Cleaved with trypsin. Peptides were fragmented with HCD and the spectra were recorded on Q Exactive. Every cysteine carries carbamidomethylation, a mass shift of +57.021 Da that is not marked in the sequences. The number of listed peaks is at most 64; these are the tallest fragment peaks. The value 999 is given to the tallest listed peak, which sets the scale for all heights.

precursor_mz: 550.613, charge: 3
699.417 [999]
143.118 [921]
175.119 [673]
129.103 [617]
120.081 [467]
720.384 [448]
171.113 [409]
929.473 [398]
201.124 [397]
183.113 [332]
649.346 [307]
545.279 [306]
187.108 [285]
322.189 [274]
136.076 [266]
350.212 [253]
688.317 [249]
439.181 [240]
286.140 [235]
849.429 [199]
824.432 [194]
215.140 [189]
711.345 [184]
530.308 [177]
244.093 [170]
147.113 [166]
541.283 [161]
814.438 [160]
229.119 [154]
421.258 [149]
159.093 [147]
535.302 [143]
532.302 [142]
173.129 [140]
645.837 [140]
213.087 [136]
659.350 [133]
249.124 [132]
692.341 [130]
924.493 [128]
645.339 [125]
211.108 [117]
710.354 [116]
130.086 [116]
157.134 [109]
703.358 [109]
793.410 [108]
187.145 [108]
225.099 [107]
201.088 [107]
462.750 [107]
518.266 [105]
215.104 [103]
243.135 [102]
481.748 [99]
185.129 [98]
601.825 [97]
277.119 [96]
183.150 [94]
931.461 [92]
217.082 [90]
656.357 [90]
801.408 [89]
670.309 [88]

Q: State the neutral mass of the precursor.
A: Neutral mass: 1648.817 Da; formula: (m/z − 1.00728) × 3.

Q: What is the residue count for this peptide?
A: 14 residues.

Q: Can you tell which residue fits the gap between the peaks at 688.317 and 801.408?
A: Gap 113.091: leucine or isoleucine (L/I), residue mass 113.084.

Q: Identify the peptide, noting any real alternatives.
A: TKEEAELEANNVFR
ID confidence: 0.99

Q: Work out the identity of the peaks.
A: {"120.08": "Imm-F", "175.12": "y1+", "322.19": "y2+", "421.26": "y3+", "535.30": "y4+", "649.35": "y5+", "670.31": "b6-H2O+", "688.32": "b6+", "703.36": "y6-NH3+", "720.38": "y6+", "801.41": "b7+", "849.43": "y7+"}

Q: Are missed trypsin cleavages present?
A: 1, after K2.

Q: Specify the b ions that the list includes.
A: b6 and b7.

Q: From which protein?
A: UMP-CMP kinase 2, mitochondrial (Cmpk2, Q3U5Q7), residues 394 to 407.

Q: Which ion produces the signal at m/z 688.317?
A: The peak at m/z 688.317 is the ion b6+, which here means the first 6 residues (TKEEAE), charge 1+.